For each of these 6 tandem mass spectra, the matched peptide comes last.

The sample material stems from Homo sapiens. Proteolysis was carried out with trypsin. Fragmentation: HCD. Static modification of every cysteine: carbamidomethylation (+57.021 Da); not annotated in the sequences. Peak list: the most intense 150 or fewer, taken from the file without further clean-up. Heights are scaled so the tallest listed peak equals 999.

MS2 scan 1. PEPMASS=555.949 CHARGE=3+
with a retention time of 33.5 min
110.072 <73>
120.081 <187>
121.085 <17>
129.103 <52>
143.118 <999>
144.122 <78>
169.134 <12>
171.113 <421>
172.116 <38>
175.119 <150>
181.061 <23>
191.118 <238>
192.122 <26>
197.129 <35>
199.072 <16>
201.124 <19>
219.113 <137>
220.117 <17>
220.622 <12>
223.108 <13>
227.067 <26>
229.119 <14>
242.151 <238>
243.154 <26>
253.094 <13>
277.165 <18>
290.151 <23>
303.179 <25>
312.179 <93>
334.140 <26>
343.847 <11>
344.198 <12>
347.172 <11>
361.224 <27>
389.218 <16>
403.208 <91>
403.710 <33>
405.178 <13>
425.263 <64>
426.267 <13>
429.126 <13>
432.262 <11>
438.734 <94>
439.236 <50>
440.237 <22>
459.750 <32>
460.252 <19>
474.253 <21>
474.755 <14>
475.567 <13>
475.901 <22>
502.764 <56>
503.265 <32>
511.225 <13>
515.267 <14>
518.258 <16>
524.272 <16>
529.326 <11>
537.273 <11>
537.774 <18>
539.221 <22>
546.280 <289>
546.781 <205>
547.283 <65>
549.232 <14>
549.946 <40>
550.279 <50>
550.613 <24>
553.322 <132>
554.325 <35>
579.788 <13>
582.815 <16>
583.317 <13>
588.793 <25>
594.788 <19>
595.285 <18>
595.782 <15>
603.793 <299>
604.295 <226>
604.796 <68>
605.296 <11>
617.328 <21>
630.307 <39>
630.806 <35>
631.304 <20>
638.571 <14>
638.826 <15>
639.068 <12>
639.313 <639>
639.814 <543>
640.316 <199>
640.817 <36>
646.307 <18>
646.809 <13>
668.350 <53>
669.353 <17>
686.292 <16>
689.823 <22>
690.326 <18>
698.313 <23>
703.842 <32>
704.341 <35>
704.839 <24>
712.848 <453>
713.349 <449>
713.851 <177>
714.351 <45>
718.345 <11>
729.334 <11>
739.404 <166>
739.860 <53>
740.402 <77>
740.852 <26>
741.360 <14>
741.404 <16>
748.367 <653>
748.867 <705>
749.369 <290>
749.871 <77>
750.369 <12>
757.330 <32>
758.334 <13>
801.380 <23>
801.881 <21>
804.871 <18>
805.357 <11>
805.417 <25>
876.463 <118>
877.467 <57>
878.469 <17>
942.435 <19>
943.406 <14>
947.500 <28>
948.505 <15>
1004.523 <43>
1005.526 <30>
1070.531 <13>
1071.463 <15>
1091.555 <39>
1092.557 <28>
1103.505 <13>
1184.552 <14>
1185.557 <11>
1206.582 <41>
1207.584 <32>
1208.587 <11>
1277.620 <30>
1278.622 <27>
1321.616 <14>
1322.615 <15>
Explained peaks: y1 (175.12); y2 (312.18); y3 (425.26); y4 (553.32); y4++ (277.17); y5 (739.40); y6 (876.46); y6++ (438.73); y7 (947.50); y7++ (474.25); y8 (1004.52); y8++ (502.76); y9 (1091.56); y9++ (546.28); y10 (1206.58); y10++ (603.79); y11 (1277.62); y11++ (639.31); y12++ (712.85); y12+++ (475.57); y13++ (748.37); b2 (171.11); b3 (242.15); b4 (389.22); y9-H2O++ (537.27); y10-H2O++ (594.79); y11-H2O++ (630.31); y12-H2O++ (703.84); a2 (143.12); a4 (361.22); precursor-H2O+++ (549.95); AF-CO internal (191.12); AF internal (219.11); AFA internal (290.15); FAD internal (334.14); AFAD internal (405.18); imm(H) (110.07); imm(F) (120.08); imm(F) isotope (121.09); a2 isotope (144.12); b2 isotope (172.12); AF-CO internal isotope (192.12); AF internal isotope (220.12); b3 isotope (243.15); y3 isotope (426.27); y6++ isotope (439.24); y7++ isotope (474.76); y12+++ isotope (475.90); y8++ isotope (503.27); y9++ isotope (546.78); y9++ 2nd isotope (547.28); precursor-H2O+++ isotope (550.28); precursor-H2O+++ 2nd isotope (550.61); y4 isotope (554.33); y10-H2O++ isotope (595.29); y10-H2O++ 2nd isotope (595.78); y10++ isotope (604.30); y10++ 2nd isotope (604.80); y10++ 3rd isotope (605.30); y11-H2O++ isotope (630.81); y11-H2O++ 2nd isotope (631.30); y11++ isotope (639.81); y11++ 2nd isotope (640.32); y11++ 3rd isotope (640.82); y12-H2O++ isotope (704.34); y12-H2O++ 2nd isotope (704.84); y12++ isotope (713.35); y12++ 2nd isotope (713.85); y12++ 3rd isotope (714.35); y5 isotope (740.40); y5 2nd isotope (741.40); y13++ isotope (748.87); y13++ 2nd isotope (749.37); y13++ 3rd isotope (749.87); y6 isotope (877.47); y6 2nd isotope (878.47); y7 isotope (948.51); y8 isotope (1005.53); y9 isotope (1092.56); y10 isotope (1207.58); y10 2nd isotope (1208.59); y11 isotope (1278.62)
Peptide call: GIAFADSGAHWQLHR, probability 0.99
Formula: C75H108N24O20 | Intensity explained: 88% | Species: Homo sapiens

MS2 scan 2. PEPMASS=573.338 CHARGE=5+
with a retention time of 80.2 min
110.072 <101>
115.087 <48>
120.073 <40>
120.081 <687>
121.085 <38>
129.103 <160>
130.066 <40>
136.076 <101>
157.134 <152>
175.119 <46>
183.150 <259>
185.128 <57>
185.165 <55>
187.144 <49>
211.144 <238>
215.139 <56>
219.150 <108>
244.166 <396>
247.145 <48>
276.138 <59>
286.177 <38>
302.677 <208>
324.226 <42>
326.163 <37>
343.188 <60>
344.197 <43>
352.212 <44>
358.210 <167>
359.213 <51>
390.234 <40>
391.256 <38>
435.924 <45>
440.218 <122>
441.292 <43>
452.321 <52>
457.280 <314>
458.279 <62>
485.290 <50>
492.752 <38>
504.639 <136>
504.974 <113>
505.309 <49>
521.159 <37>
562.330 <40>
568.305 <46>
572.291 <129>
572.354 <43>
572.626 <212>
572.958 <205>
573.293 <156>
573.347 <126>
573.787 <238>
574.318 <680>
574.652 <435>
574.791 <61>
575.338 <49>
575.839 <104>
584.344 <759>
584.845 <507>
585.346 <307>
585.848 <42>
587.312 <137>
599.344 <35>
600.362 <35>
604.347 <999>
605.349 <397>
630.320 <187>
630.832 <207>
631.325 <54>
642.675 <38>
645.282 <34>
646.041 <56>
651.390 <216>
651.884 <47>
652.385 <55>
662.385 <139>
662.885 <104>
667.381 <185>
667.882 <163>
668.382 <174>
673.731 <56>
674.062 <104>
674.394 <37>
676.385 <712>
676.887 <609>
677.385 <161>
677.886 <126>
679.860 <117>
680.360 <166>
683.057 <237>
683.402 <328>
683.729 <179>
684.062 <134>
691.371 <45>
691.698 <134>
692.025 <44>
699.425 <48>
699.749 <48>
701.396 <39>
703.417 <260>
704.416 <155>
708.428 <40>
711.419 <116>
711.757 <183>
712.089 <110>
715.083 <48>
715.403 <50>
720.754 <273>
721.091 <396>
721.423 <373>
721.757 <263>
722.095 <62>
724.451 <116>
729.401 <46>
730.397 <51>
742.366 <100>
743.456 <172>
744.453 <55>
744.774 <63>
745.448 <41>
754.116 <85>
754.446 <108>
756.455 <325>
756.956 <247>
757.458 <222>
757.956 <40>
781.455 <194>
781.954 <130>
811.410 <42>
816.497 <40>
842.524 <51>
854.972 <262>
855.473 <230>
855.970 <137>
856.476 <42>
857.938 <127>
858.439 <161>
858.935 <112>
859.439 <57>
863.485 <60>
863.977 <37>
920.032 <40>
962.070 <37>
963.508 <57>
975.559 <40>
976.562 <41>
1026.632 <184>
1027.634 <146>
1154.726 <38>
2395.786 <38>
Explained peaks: y2 (244.17); y3 (358.21); y4 (457.28); y5 (604.35); y5++ (302.68); y6 (703.42); y6++ (352.21); y7 (816.50); y9 (1026.63); y10 (1154.73); y11++ (651.39); y13++ (756.46); y13+++ (504.64); b2 (343.19); b4 (587.31); b7++ (485.29); b9++ (584.34); b11++ (676.39); b13++ (781.46); b14++ (854.97); b17+++ (683.06); b18+++ (720.75); y1-H2O (129.10); y13-CH4SO++ (724.45); b2-NH3 (326.16); b9-H2O++ (575.34); b11-H2O++ (667.38); PL-CO internal (183.15); PL internal (211.14); VF-CO internal (219.15); VF internal (247.15); M(ox)K internal (276.14); PLL internal (324.23); KPLL internal (452.32); imm(F) (120.08); imm(F) isotope (121.09); y3 isotope (359.21); y4 isotope (458.28); y13+++ isotope (504.97); y13+++ 2nd isotope (505.31); b9++ isotope (584.85); b9++ 2nd isotope (585.35); b9++ 3rd isotope (585.85); y5 isotope (605.35); b11-H2O++ isotope (667.88); b11-H2O++ 2nd isotope (668.38); b11++ isotope (676.89); b11++ 2nd isotope (677.39); b11++ 3rd isotope (677.89); y6 isotope (704.42); b18+++ isotope (721.09); b18+++ 2nd isotope (721.42); b18+++ 3rd isotope (721.76); y13++ isotope (756.96); y13++ 2nd isotope (757.46); y13++ 3rd isotope (757.96); b13++ isotope (781.95); b14++ isotope (855.47); b14++ 2nd isotope (855.97); b14++ 3rd isotope (856.48); y9 isotope (1027.63)
Peptide call: WRPFIIRPTPSPLM(ox)KPLLVFVNPK, probability 0.99
Formula: C139H220N34O29S | Intensity explained: 61% | Species: Homo sapiens

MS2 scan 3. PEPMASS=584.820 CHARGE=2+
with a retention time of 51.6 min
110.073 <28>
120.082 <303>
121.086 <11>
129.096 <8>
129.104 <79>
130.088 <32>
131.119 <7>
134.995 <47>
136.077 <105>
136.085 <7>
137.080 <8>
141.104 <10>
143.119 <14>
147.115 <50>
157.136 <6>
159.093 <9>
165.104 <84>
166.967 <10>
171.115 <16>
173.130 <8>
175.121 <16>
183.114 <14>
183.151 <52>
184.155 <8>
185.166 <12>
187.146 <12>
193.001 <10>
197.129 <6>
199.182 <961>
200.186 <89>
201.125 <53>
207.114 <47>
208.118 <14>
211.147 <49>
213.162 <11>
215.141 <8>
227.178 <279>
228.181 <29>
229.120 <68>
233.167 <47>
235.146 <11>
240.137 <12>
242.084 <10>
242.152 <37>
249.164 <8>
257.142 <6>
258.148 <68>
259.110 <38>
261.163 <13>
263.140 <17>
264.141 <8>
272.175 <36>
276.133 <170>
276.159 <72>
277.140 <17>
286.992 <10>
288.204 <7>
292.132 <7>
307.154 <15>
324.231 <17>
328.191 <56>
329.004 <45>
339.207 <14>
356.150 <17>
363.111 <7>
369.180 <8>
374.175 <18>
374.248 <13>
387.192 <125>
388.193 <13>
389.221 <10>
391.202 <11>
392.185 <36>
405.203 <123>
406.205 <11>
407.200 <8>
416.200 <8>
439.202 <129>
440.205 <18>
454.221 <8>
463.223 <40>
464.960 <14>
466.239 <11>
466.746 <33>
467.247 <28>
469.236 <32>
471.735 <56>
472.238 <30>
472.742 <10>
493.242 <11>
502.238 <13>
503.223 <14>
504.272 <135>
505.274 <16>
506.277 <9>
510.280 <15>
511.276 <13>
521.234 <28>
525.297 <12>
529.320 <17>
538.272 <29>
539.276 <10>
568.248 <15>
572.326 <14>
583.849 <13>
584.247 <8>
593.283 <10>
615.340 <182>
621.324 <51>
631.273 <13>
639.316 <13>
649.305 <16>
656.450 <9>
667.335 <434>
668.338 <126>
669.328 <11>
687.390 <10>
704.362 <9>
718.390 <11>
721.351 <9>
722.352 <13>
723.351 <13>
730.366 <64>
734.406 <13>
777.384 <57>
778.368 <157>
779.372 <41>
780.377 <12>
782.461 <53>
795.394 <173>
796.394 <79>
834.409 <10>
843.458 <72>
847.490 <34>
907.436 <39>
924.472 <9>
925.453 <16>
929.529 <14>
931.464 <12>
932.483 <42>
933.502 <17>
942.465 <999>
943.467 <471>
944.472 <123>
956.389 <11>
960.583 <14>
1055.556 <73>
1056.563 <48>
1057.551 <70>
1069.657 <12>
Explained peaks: y1 (147.12); y2 (276.16); y3 (405.20); y4 (504.27); y5 (667.34); y6 (795.39); y7 (942.47); y7++ (471.74); y8 (1055.56); b2 (227.18); b3 (374.25); y1-H2O (129.10); y1-NH3 (130.09); y2-H2O (258.15); y3-H2O (387.19); y6-H2O (777.38); y6-NH3 (778.37); y7-NH3 (925.45); y7-NH3++ (463.22); a2 (199.18); VE-CO internal (201.13); VE internal (229.12); IF-CO internal (233.17); YV-CO internal (235.15); IF internal (261.16); YV internal (263.14); QY internal (292.13); YVE-H2O internal (374.18); IFQ internal (389.22); QYV internal (391.20); YVE internal (392.19); FQY internal (439.20); YVEE internal (521.23); FQYV internal (538.27); imm(F) (120.08); imm(Y) (136.08); imm(F) isotope (121.09); imm(Y) isotope (137.08); a2 isotope (200.19); b2 isotope (228.18); YV internal isotope (264.14); y3-H2O isotope (388.19); y3 isotope (406.21); FQY internal isotope (440.21); y7++ isotope (472.24); y7++ 2nd isotope (472.74); y4 isotope (505.27); y4 2nd isotope (506.28); FQYV internal isotope (539.28); y5 isotope (668.34); y6-NH3 isotope (779.37); y6-NH3 2nd isotope (780.38); y6 isotope (796.39); y7 isotope (943.47); y7 2nd isotope (944.47); y8 isotope (1056.56)
Peptide call: LIFQYVEEK, probability 0.99
Formula: C56H85N11O16 | Intensity explained: 73% | Species: Homo sapiens

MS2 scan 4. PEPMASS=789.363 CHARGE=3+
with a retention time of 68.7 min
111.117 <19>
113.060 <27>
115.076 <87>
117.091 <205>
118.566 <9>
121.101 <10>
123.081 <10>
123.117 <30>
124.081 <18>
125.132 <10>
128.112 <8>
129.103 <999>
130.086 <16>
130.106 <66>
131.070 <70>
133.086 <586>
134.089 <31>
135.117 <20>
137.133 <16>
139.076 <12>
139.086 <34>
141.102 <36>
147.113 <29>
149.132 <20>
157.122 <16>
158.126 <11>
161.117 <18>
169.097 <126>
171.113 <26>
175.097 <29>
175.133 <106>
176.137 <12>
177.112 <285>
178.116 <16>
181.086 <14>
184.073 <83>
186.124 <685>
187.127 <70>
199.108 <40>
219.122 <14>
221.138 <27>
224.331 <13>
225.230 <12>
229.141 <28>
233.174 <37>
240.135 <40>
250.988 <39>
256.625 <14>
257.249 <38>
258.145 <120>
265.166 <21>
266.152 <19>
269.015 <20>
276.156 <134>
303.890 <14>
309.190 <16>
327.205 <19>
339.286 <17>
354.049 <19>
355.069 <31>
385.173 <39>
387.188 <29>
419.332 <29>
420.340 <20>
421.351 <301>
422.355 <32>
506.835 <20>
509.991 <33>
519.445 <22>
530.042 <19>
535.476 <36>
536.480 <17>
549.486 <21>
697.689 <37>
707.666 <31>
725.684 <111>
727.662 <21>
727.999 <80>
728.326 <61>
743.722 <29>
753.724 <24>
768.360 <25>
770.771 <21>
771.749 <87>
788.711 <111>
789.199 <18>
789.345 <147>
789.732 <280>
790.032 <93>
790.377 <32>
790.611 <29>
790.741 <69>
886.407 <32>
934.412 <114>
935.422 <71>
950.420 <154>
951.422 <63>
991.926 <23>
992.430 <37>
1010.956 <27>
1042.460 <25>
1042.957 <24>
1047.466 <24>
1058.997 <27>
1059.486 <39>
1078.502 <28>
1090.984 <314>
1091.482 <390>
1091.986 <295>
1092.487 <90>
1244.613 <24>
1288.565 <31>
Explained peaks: y1 (147.11); y2 (276.16); y8 (950.42); y9 (1078.50); y17++ (991.93); y18++ (1042.46); y19++ (1090.98); y19+++ (727.66); b2 (186.12); b12 (1288.57); y1-H2O (129.10); y1-NH3 (130.09); y2-H2O (258.15); y3-H2O (387.19); b2-NH3 (169.10); b3-H2O (265.17); b3-NH3 (266.15); b3-H2O++ (133.09); b16-H2O++ (886.41); KPT-H2O internal (309.19); KPT internal (327.21); PTGE internal (385.17); y1-H2O isotope (130.11); b2 isotope (187.13); y8 isotope (951.42); y17++ isotope (992.43); y18++ isotope (1042.96); y19++ isotope (1091.48); y19++ 2nd isotope (1091.99); y19++ 3rd isotope (1092.49)
Peptide call: GKPTGEVEEMTEKPEM(ox)TAEEK, probability 0.90
Formula: C97H160N24O40S2 | Intensity explained: 54% | Species: Homo sapiens

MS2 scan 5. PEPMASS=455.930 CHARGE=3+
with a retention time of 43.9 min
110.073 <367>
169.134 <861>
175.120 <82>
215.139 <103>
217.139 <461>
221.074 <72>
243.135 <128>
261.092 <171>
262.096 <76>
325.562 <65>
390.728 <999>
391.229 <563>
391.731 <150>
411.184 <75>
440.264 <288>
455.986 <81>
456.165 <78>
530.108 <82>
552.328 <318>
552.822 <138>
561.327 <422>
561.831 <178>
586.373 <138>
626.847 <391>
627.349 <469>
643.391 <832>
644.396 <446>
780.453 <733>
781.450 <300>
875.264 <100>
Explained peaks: y1 (175.12); y5 (586.37); y6 (643.39); y7 (780.45); y7++ (390.73); y8++ (440.26); y10++ (561.33); y11++ (626.85); a2 (217.14); EL-CO internal (215.14); EL internal (243.14); ME internal (261.09); imm(H) (110.07); y7++ isotope (391.23); y7++ 2nd isotope (391.73); y10++ isotope (561.83); y11++ isotope (627.35); y6 isotope (644.40); y7 isotope (781.45)
Peptide call: LMELVHGGLQLR, probability 0.99
Formula: C60H104N18O16S | Intensity explained: 79% | Species: Homo sapiens

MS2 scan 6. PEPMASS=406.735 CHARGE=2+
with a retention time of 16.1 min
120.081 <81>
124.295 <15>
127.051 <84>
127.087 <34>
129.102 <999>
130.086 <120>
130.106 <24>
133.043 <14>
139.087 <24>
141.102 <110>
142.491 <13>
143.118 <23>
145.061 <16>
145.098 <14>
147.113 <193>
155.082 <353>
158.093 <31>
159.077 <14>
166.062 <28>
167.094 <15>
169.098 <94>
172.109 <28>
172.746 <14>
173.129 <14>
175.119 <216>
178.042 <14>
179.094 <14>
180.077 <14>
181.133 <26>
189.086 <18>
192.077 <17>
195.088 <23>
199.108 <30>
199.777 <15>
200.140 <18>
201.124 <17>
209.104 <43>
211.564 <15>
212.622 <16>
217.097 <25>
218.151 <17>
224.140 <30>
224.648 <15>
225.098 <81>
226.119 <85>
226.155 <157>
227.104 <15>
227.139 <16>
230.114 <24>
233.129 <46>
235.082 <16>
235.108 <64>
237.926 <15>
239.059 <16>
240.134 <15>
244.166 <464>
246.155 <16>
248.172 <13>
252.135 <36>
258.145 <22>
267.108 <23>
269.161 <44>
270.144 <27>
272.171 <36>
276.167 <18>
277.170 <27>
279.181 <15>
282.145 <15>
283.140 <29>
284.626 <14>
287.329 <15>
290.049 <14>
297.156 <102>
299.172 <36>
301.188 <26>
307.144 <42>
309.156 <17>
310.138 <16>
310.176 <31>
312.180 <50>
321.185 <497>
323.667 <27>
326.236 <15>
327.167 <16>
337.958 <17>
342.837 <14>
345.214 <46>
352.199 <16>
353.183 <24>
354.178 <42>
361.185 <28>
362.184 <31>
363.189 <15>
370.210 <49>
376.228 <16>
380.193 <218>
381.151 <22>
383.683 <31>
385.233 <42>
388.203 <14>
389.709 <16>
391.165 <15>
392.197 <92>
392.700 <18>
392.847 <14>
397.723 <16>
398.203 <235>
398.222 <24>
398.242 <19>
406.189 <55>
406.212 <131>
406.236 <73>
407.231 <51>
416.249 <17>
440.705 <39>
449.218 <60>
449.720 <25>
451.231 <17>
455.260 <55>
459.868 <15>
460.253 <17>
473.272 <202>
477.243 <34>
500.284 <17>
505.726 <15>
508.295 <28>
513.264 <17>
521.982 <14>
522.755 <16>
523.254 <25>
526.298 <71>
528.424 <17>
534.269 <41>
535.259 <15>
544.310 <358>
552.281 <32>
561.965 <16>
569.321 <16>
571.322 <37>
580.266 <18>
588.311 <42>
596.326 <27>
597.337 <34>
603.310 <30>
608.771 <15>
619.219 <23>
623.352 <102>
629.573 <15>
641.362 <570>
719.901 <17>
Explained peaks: y1 (147.11); y2 (244.17); y3 (345.21); y4 (416.25); y5 (473.27); y6 (544.31); y7 (641.36); y7++ (321.19); b1 (172.11); b2 (269.16); y1-H2O (129.10); y1-NH3 (130.09); y2-H2O (226.16); y2-NH3 (227.14); y4-H2O (398.24); y5-H2O (455.26); y6-H2O (526.30); y7-H2O (623.35); y7-H2O++ (312.18); b2-NH3 (252.14); b4-NH3 (380.19); b5-NH3 (451.23); b5-NH3++ (226.12); b6-NH3 (552.28); precursor-NH3++ (398.22); PA-CO internal (141.10); PA internal (169.10); TP internal (199.11); GAT internal (230.11); ATP internal (270.14); PAGA internal (297.16); GATP internal (327.17); PAGAT internal (398.20); y1-H2O isotope (130.11)
Peptide call: (carb)-KPAGATPK, probability 0.99
Formula: C35H61N11O11 | Intensity explained: 59% | Species: Homo sapiens